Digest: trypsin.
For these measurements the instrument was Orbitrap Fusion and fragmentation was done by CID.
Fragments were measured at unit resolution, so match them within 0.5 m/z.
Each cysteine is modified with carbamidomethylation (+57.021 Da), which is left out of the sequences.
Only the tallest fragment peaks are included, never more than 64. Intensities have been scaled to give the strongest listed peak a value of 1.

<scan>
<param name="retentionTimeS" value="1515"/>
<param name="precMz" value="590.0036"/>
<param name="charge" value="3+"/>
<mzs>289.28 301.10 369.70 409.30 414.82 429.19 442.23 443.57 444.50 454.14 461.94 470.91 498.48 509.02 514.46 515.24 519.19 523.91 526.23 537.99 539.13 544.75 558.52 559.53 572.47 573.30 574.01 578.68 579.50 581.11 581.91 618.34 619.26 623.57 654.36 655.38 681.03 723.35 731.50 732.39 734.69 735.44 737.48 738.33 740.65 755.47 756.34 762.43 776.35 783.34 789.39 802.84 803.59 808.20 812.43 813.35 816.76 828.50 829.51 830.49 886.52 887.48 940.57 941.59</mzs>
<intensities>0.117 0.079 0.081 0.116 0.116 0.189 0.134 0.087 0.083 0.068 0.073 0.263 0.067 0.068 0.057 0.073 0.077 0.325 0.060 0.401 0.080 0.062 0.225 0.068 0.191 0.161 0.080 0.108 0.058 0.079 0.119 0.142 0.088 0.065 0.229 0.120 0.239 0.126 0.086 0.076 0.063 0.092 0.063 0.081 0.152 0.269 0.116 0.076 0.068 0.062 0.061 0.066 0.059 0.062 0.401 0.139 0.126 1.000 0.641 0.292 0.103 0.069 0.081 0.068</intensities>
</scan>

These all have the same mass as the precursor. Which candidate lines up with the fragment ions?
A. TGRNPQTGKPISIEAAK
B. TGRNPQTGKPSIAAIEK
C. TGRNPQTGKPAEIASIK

A, peptide TGRNPQTGKPISIEAAK. Matched b and y fragment ions: 16 for A, 12 for B and 12 for C.

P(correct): 0.99
Labelled peaks: y8 828.50 | y8 isotope 829.51 | b8 812.43 | b7 755.47 | b9^2+ 470.91 | b6 654.36 | b4 429.19 | b14^2+ 740.65 | y6 618.34 | b8 isotope 813.35 | b6 isotope 655.38 | y3 289.28 | y8^2+ 414.82 | b7 isotope 756.34 | y7 731.50 | b7-17 738.33 | b9 940.57 | b7-18 737.48 | b5 526.23